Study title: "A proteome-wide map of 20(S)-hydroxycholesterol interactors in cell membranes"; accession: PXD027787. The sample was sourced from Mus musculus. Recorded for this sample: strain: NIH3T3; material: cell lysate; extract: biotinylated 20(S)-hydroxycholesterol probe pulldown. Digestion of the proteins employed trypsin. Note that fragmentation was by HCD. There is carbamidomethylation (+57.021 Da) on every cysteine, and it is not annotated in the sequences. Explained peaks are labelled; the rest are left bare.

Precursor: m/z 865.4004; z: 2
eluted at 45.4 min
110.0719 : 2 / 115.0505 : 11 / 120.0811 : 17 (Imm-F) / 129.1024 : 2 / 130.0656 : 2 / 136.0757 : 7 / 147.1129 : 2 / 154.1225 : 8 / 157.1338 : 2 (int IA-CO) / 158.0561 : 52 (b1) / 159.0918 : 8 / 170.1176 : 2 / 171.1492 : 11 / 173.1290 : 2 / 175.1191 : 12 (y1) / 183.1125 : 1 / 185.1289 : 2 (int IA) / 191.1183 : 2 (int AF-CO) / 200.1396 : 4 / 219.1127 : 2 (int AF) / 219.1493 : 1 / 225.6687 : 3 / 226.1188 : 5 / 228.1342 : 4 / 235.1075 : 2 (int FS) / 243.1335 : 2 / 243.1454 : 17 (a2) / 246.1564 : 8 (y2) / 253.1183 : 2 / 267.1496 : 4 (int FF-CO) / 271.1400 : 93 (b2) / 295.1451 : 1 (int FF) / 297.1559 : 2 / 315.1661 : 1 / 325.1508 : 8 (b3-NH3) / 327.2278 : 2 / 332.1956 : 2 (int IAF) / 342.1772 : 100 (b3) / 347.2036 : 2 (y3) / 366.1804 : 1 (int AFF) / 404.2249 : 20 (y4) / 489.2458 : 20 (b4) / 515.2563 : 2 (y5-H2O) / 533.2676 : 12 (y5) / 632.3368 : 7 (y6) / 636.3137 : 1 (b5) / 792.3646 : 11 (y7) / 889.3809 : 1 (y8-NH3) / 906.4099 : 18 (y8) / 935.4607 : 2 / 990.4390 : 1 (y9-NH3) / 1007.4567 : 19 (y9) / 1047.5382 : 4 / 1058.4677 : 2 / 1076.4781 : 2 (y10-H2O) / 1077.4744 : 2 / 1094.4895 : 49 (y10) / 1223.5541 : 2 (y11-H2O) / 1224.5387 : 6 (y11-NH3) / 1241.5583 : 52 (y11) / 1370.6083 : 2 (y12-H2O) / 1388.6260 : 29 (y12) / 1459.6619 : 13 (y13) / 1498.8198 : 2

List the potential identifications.
[Carbamyl]-NIAFFSTNCVEGTAR, 0.90

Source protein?
Sodium/potassium-transporting ATPase subunit alpha-1 (Atp1a1, Q8VDN2), residues 241 to 255.

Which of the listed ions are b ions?
b1, b2, b3, b4 and b5.

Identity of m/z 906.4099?
m/z 906.4099: y8, the last 8 residues (NCVEGTAR), charge 1+.